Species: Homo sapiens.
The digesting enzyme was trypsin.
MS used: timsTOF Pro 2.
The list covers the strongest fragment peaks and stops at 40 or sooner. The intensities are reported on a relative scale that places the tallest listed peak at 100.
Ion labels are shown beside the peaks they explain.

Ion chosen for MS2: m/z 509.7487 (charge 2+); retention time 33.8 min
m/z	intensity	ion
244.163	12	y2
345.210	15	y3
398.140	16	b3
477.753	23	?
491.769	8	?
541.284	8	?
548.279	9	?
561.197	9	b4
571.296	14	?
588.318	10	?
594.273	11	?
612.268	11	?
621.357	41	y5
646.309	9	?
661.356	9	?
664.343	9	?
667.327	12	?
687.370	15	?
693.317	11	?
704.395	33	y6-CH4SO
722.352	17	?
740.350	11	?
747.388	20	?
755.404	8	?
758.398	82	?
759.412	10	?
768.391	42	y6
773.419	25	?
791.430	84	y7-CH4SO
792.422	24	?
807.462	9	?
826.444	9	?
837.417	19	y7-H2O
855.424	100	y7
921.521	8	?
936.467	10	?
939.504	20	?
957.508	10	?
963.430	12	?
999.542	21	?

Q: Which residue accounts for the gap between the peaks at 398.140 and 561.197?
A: A gap of 163.057 fits tyrosine (Y), residue mass 163.063.

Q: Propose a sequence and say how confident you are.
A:
- YSM[+15.9949]YLTPK [0.99]

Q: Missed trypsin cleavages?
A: Missed cleavages: none.

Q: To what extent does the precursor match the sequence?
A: A theoretical m/z of 509.7493 puts the error at -1.2 ppm.